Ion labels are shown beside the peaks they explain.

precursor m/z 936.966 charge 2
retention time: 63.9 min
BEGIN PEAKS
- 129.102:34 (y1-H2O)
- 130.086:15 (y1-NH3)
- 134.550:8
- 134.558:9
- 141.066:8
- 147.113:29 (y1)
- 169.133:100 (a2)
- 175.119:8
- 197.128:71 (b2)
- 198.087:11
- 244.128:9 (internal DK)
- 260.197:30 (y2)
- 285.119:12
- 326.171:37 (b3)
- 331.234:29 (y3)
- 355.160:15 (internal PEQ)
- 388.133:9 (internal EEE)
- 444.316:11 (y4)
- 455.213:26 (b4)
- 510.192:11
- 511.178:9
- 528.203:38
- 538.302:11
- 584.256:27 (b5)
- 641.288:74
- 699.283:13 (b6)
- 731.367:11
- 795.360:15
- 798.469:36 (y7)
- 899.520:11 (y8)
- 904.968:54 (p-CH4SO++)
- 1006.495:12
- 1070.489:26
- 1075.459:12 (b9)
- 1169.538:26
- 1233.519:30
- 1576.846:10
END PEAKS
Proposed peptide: (+26)-AVEEEDKM(ox)TPEQLAIK
Confidence in the match: 90%
Other candidates: nothing close
PTMs: an acetaldehyde adduct on the N-terminus and oxidation on M8
Matched intensity: 63%
Cleavages seen: 11 of 15
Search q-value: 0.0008
Order not fixed by the main ion series: A1-V2, K7-M8, P10-Q12

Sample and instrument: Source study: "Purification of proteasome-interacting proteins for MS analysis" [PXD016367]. Sample source (organism): Homo sapiens. Sample details: strain: HCT116; material: cells; genotype: PSMD6-EGFP-3xFLAG knock-in (homozygous); treatment: formaldehyde cross-linking 0.2%; extract: anti-FLAG pull-down, FLAG peptide elution. Protease used: trypsin. Instrument: Q Exactive; fragmentation: HCD.